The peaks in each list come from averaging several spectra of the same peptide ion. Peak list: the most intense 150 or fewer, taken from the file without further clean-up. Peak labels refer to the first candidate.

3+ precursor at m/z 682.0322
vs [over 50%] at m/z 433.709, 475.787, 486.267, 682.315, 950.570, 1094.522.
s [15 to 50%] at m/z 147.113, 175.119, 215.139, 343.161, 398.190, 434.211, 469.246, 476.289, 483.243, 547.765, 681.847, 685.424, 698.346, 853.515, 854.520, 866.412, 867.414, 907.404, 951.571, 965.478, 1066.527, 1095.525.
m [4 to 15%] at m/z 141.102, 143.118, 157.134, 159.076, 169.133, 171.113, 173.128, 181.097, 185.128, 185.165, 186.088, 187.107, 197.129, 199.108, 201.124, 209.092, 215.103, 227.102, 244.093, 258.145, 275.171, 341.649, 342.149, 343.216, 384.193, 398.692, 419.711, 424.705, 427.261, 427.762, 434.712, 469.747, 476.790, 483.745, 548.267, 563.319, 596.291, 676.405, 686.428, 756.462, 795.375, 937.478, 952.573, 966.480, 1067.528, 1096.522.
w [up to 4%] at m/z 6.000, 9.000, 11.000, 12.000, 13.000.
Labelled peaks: y1 = 147.113, y2 = 275.171, y6 = 685.424, y6++ = 343.216, y7 = 756.462, y8 = 853.515, y8++ = 427.261, y9 = 950.570, y9++ = 475.787, b2 = 159.076, b6++ = 341.649, b7 = 795.375, b7++ = 398.190, b8 = 866.412, b8++ = 433.709, b9 = 965.478, b9++ = 483.243, b10 = 1094.522, b10++ = 547.765, b11++ = 596.291, y2-NH3 = 258.145, b8-H2O++ = 424.705, a9 = 937.478, a10 = 1066.527, int AV-CO = 143.118, int LA-CO = 157.134, int AV = 171.113, int TV-CO = 173.128, int PT-H2O = 181.097, int LA = 185.128, int PT = 199.108, int TV = 201.124, int EP-H2O = 209.092, int EP = 227.102, int PPAPTV = 563.319, b6++ iso1 = 342.149, b7++ iso1 = 398.692, y8++ iso1 = 427.762, b8++ iso1 = 434.211, b8++ iso2 = 434.712, y9++ iso1 = 476.289, y9++ iso2 = 476.790, b9++ iso1 = 483.745, b10++ iso1 = 548.267, y6 iso1 = 686.428, y8 iso1 = 854.520, b8 iso1 = 867.414, y9 iso1 = 951.571, y9 iso2 = 952.573, b9 iso1 = 966.480, a10 iso1 = 1067.528, b10 iso1 = 1095.525, b10 iso2 = 1096.522
Match: TGN[Deamidated]RHDLAVEPPAPTVLQK
Confidence: 99%
Other contenders: none found
PTMs: deamidation on N3; Molecular formula: C89H146N26O29; Monoisotopic mass: 2043.0749 Da; Share of listed intensity explained: 70%; Source protein: Phosphopentomutase (deoB, P0A6K6); Location: 227-245

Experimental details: Species: Escherichia coli. The method of fragmentation was HCD.